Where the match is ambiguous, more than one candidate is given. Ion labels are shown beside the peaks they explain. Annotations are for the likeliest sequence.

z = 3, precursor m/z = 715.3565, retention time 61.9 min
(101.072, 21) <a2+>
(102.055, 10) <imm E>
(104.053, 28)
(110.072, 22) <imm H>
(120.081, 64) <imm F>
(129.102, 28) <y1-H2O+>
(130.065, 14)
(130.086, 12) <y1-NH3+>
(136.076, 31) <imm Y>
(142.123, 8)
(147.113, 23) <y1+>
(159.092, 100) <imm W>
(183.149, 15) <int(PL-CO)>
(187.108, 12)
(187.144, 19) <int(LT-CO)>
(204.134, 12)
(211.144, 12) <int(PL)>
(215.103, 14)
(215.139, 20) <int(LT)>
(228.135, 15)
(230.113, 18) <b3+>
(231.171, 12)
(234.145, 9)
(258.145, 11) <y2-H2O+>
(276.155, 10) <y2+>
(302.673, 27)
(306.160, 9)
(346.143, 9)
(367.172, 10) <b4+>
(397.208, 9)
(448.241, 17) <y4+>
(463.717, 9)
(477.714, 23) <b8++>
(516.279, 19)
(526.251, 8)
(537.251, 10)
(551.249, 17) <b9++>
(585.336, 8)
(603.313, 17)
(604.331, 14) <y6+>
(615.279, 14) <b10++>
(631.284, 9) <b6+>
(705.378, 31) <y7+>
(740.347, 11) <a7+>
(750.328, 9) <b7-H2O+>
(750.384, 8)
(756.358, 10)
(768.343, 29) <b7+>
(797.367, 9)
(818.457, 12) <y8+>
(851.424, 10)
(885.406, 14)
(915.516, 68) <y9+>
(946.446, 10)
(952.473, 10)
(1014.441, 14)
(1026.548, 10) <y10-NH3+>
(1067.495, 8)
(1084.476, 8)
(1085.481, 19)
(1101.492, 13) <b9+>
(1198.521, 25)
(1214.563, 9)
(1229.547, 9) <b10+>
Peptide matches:
- GATHYTHWFQPLTGVTAEK | 99%
Modified residues: none
Formula: C99H142N26O28
Monoisotopic mass: 2143.0487 Da
Mass error: -0.5 ppm
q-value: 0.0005
Neutral mass: 2143.048 Da
Stretches of unproven order: G1-T3, Y5-T6, G14-V15, T16-A17

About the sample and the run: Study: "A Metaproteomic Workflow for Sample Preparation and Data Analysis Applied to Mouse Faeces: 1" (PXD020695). Experimental condition: organism: mouse gut metagenome; material: faeces. Digestion: trypsin. Recorded with HCD fragmentation (instrument: Q Exactive HF).